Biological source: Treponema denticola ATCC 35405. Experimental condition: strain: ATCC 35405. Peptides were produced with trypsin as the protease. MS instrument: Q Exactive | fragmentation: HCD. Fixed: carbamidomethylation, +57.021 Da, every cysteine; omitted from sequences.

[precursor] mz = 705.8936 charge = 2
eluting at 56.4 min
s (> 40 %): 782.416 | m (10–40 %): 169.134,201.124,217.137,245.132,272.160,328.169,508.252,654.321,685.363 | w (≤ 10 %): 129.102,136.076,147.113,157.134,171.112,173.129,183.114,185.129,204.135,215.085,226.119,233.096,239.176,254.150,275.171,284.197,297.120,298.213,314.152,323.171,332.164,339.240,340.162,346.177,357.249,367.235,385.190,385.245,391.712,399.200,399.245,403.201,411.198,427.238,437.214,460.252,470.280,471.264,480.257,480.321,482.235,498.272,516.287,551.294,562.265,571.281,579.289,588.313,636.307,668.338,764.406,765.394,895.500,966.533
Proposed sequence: LMTVAIPPQNAAGK
ID confidence: 99%
Mods: none
Calculated monoisotopic mass: 1409.7701 Da
Source protein: Flagellar filament outer layer protein FlaA, putative (TDE_1409, Q73MU8)
Location: 171-184
Order not shown by the fragments: L1-M2, N10-A11
Identified fragments: {"y1": 147.113, "y2": 204.135, "y3": 275.171, "y5": 460.252, "y6": 588.313, "y7": 685.363, "y8": 782.416, "y8(2+)": 391.712, "y9": 895.500, "y10": 966.533, "b2": 245.132, "b3": 346.177, "b5": 516.287, "y1-18": 129.102, "y6-17": 571.281, "y7-17": 668.338, "y8-17": 765.394, "b3-18": 328.169, "b4-18": 427.238, "b5-18": 498.272, "a2": 217.137, "int. AI-28": 157.134, "int. VA": 171.112, "int. TV-28": 173.129, "int. TV-18": 183.114, "int. AI": 185.129, "int. TV": 201.124, "int. MT-18": 215.085, "int. PQ": 226.119, "int. MT": 233.096, "int. TVA-18": 254.150, "int. TVA": 272.160, "int. VAI": 284.197, "int. MTV-18": 314.152, "int. PPQ": 323.171, "int. MTV": 332.164, "int. PQN": 340.162, "int. TVAI": 385.245, "int. MTVA": 403.201, "int. PQNA": 411.198, "int. PPQN": 437.214, "int. PQNAA": 482.235, "int. PPQNA": 508.252, "int. PPQNAA": 579.289}